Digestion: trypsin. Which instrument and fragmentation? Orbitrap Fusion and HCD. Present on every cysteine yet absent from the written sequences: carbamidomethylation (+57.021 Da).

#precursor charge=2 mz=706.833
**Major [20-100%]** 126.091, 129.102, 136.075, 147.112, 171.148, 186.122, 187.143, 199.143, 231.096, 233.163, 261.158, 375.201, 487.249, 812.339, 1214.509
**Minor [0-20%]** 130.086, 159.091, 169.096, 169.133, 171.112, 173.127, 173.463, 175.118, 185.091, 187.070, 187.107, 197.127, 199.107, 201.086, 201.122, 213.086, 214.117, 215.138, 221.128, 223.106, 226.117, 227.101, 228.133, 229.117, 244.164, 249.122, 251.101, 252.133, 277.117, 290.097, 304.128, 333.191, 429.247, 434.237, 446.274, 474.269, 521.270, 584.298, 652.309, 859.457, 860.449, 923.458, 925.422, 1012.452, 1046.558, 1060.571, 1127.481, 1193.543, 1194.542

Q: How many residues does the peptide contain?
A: 12 residues.

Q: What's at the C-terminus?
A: Lysine, written K.

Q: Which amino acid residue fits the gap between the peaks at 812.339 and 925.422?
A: The gap is 113.083, which matches leucine or isoleucine (L/I), residue mass 113.084.

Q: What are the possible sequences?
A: {"VVSDSICMSTWK": "very high, 99%"}

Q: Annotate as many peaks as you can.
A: 147.112 [y1] | 333.191 [y2] | 434.237 [y3] | 521.270 [y4] | 652.309 [y5] | 812.339 [y6] | 925.422 [y7] | 1012.452 [y8] | 1127.481 [y9] | 1214.509 [y10] | 199.143 [b2] | 129.102 [y1-H2O] | 130.086 [y1-NH3] | 171.148 [a2] | 290.097 [SDS internal] | 159.091 [immonium W]